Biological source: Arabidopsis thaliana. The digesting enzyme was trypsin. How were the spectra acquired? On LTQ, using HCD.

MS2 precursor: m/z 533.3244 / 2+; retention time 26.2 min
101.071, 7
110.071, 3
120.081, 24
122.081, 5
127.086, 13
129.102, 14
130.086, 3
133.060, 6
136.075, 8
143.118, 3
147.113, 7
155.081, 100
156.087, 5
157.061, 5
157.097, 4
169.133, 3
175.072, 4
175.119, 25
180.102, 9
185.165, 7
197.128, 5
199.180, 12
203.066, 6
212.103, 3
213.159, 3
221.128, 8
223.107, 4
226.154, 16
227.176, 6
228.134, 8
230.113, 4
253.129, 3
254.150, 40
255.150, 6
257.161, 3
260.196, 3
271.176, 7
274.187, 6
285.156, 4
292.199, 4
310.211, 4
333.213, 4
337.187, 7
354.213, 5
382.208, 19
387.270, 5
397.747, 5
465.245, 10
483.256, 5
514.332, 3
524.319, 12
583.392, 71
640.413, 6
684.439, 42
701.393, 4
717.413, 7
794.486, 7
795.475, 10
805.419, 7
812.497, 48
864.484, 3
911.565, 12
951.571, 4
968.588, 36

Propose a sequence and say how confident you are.
PGVQTPVIVR
Estimated confidence: 0.99

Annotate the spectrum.
b2+: 155.081
y5+: 583.392
y7+: 812.497
y6+: 684.439
b3+: 254.150
y9+: 968.588
y1+: 175.119
b4+: 382.208
a3+: 226.154
internal GV-CO: 129.102
a2+: 127.086
y8+: 911.565
precursor-H2O++: 524.319
b5-H2O+: 465.245
y7-NH3+: 795.475
internal VQ: 228.134
Q immonium: 101.071
internal VI-CO: 185.165
y7-H2O+: 794.486
y2+: 274.187
b5+: 483.256
a4+: 354.213
y3+: 387.270
y7-H2O++: 397.747
internal PV: 197.128
internal PVI: 310.211
y5++: 292.199
internal QT: 230.113
internal GVQ: 285.156
internal GV: 157.097
internal VI: 213.159
internal QT-H2O: 212.103
y2-NH3+: 257.161
internal PV-CO: 169.133

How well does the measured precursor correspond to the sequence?
The calculated m/z is 533.3244, so the error is 0.0 ppm.

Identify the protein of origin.
Catalase-2 (CAT2, P25819), residues 93 to 102 (shared; other genes: 10).